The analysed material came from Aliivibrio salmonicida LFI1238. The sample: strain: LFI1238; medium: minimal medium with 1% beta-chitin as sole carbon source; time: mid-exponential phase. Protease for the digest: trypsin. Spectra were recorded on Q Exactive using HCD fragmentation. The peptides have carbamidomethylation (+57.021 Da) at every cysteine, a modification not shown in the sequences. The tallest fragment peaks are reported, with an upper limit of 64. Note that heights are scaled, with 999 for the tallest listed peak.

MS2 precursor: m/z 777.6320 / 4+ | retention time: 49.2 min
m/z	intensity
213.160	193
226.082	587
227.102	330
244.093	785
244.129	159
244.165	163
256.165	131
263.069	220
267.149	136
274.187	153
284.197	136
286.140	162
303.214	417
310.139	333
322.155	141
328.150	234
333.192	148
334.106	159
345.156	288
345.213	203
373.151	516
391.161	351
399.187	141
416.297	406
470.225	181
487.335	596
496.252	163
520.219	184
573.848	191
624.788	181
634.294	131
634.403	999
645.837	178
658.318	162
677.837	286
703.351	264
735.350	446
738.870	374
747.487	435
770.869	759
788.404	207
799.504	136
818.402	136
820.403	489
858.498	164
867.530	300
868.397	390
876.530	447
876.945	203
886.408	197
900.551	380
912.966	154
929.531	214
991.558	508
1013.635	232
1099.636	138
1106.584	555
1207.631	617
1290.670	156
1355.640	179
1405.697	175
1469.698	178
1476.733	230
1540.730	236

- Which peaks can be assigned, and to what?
  303.214 -> y(2) | 416.297 -> y(3) | 487.335 -> y(4) | 634.403 -> y(5) | 747.487 -> y(6) | 876.530 -> y(7) | 991.558 -> y(8) | 1106.584 -> y(9) | 1207.631 -> y(10) | 677.837 -> y(11)^2 | 1469.698 -> y(12) | 735.350 -> y(12)^2 | 1540.730 -> y(13) | 770.869 -> y(13)^2 | 820.403 -> y(14)^2 | 876.945 -> y(15)^2 | 244.093 -> b(2) | 391.161 -> b(3) | 886.408 -> b(7) | 1290.670 -> y(11)-CH4SO | 645.837 -> y(11)-CH4SO^2 | 1405.697 -> y(12)-CH4SO | 703.351 -> y(12)-CH4SO^2 | 1476.733 -> y(13)-CH4SO | 738.870 -> y(13)-CH4SO^2 | 788.404 -> y(14)-CH4SO^2 | 226.082 -> b(2)-H2O | 373.151 -> b(3)-H2O | 520.219 -> b(4)-H2O | 868.397 -> b(7)-H2O | 213.160 -> int LV | 227.102 -> int PE | 244.129 -> int TAA | 256.165 -> int AAL | 263.069 -> int DM[Oxidation] | 284.197 -> int ALV | 286.140 -> int VAD | 310.139 -> int PET-H2O | 328.150 -> int PET | 333.192 -> int FGK | 334.106 -> int ADM[Oxidation] | 399.187 -> int PETA | 470.225 -> int PETAA | 496.252 -> int FGKY

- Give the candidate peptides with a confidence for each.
  #1 ENFFGKYPETAALVADM[Oxidation]TDDEIFALKR 99%

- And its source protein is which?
  Pyruvate dehydrogenase E1 component (aceE, B6ELF6), residues 334 to 360.

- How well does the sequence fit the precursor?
  The m/z calculates to 777.6312, so the error is +1.0 ppm.

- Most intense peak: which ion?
  m/z 634.403: y(5), the last 5 residues (FALKR), charge 1+.